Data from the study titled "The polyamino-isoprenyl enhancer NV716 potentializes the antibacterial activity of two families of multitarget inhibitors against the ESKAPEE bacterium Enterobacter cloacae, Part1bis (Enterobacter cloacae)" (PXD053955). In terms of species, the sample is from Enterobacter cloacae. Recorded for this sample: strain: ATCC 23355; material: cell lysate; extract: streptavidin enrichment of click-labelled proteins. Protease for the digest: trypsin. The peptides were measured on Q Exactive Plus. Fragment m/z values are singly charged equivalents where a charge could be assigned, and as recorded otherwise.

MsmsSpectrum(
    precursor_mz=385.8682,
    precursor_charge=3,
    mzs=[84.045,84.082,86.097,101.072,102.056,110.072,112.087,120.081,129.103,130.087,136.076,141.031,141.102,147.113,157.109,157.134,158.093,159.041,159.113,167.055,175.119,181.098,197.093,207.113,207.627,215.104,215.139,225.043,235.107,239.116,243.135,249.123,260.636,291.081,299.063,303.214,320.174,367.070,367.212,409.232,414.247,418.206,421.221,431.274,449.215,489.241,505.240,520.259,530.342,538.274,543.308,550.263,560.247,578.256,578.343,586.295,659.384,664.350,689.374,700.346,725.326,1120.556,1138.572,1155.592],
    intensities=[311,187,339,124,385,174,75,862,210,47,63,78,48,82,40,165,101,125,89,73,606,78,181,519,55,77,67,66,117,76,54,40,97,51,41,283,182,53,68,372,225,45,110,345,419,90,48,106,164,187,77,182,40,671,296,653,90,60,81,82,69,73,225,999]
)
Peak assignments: 175.119 (y1 +R), 303.214 (y2 +K), 431.274 (y3 +Q), 578.343 (y4 +F), 320.174 (b2 +RY), 449.215 (b3 +E), 578.256 (b4 +E), 725.326 (b5 +F), 157.109 (y1-H2O), 158.093 (y1-NH3), 414.247 (y3-NH3), 207.627 (y3-NH3(2+)), 689.374 (y5-H2O), 560.247 (b4-H2O), 421.221 (a3), 550.263 (a4), 1155.592 (precursor), 84.045 (imm(E-H2O)), 84.082 (imm(K-NH3)), 101.072 (imm(Q)), 102.056 (imm(E)), 112.087 (imm(R-NH3)), 120.081 (imm(F)), 136.076 (imm(Y))
Peptide call: RYEEFQKR (prob. 0.99)
Modifications: none
Precursor error: -0.4 ppm
Bond coverage: 6 of 7
Measured neutral mass: 1154.583 Da
Order not fixed by the main ion series: R1-Y2